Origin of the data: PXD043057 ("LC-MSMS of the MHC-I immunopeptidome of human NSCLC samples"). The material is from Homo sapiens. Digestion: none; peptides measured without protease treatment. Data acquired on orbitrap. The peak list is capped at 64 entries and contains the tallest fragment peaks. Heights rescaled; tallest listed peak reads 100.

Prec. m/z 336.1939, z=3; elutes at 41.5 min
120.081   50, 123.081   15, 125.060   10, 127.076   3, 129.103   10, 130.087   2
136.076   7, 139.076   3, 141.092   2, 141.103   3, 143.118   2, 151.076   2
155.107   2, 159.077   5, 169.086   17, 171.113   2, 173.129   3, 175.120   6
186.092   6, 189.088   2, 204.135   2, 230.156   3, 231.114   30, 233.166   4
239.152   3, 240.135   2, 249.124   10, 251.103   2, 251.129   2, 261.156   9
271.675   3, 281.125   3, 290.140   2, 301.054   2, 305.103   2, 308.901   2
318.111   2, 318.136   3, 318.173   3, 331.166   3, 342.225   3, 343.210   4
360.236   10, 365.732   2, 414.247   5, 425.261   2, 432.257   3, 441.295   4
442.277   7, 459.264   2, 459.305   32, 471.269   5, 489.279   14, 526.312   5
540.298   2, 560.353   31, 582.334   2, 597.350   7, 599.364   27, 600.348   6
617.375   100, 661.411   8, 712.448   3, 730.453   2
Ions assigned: {"617.375": "y(6)", "120.081": "F immonium", "459.305": "y(4)", "560.353": "y(5)", "599.364": "y(6)-H2O", "129.103": "y(1)-H2O", "360.236": "y(3)", "249.124": "a(2)", "442.277": "y(4)-NH3", "600.348": "y(6)-NH3", "159.077": "GT internal", "414.247": "GTVR internal", "441.295": "y(4)-H2O", "343.210": "y(3)-NH3", "712.448": "y(7)-H2O", "230.156": "y(4)++", "271.675": "y(5)-H2O++", "342.225": "y(3)-H2O", "204.135": "y(2)", "130.087": "y(1)-NH3", "171.113": "IG internal", "143.118": "IG-CO internal", "730.453": "y(7)", "365.732": "y(7)++"}
ID: EFIGTVRGK - 0.99
Error: -0.9 ppm
Bond coverage: 6 of 8
Protein: Son of sevenless homolog 1 (SOS1, Q07889)
Protein's organism: Homo sapiens